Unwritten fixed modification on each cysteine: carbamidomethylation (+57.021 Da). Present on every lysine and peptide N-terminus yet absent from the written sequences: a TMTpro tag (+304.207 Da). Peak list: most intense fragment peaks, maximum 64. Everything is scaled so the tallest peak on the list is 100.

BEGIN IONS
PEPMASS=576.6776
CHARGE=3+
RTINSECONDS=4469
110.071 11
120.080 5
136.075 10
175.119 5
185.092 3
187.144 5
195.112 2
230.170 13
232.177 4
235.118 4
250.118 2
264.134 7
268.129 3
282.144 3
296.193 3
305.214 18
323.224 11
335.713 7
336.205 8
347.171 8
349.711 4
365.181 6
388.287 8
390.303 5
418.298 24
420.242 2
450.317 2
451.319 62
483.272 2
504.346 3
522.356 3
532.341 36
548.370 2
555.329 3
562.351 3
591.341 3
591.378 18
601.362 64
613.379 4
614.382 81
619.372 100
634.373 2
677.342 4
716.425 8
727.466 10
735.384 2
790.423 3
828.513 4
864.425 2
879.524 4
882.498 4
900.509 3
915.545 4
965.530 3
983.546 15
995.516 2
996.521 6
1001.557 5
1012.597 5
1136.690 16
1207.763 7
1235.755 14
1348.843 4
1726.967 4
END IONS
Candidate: LNSPPSTIYK
Assignment confidence: very high, 99%
Molecular formula: C67[13C]14H132N14[15N]4O22 | Monoisotopic mass: 1727.0115 Da | Bond coverage: 9 of 9 | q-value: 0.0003 | Protein match: Fibronectin type III domain-containing protein 3B (Fndc3b, Q6NWW9) | Residues: 206-215 | Organism: Mus musculus | Order taken from the database: none
Identified fragments:
136.08: imm Y
185.09: int SP
195.11: int PP
264.13: int SPP-18
282.14: int SPP
305.21: tag ion
390.30: a1
418.30: b1
451.32: y1
504.35: a2
532.34: b2
555.33: y7(2+)
591.38: a3
601.36: b3-18
614.38: y2
619.37: b3
716.43: b4
727.47: y3
828.51: y4
882.50: b6-18
900.51: b6
915.55: y5
983.55: b7-18
1001.56: b7
1012.60: y6

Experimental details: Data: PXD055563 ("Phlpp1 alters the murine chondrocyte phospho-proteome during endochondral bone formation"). The analysed material came from Mus musculus. The proteins had been digested by trypsin. Source instrument: Orbitrap Fusion Lumos.